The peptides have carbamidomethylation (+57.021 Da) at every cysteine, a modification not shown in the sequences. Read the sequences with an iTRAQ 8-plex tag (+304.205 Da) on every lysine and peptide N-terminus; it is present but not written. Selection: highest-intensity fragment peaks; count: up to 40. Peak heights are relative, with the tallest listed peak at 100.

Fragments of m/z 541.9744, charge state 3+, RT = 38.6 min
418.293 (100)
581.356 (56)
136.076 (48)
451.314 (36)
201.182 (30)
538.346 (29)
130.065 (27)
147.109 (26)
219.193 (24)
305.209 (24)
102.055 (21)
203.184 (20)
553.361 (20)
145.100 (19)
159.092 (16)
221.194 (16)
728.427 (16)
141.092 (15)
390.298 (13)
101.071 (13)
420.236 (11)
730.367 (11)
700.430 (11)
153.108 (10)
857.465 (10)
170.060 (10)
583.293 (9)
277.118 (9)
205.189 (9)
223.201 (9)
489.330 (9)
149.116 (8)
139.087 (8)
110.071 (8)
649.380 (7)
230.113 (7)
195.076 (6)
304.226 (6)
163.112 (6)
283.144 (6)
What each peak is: 101.071: immonium Q, 102.055: immonium E, 136.076: immonium Y, 230.113: TQ internal, 277.118: FE internal, 305.209: whole tag, 390.298: a1, 418.293: b1, 451.314: y1, 538.346: y2, 553.361: a2, 581.356: b2, 649.380: y3-NH3, 700.430: a3, 728.427: b3, 857.465: b4
Possible peptides:
1) LYFETQSK (secure)
PTMs: only the fixed ones; Molecular formula: C61[13C]14H118N16[15N]2O21; Theoretical neutral mass: 1622.9129 Da; Explained intensity: 57%; Bond coverage: 6 of 7; Order not fixed by the main ion series: T5-Q6

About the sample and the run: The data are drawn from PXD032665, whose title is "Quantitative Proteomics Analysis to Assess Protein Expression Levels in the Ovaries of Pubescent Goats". The sample derives from Capra hircus. Conditions of this sample: strain: Anhui white goat; material: ovary; itraq mix: prepubertal and pubertal ovaries. Protein digestion was performed with trypsin. Spectra were acquired on Q Exactive HF.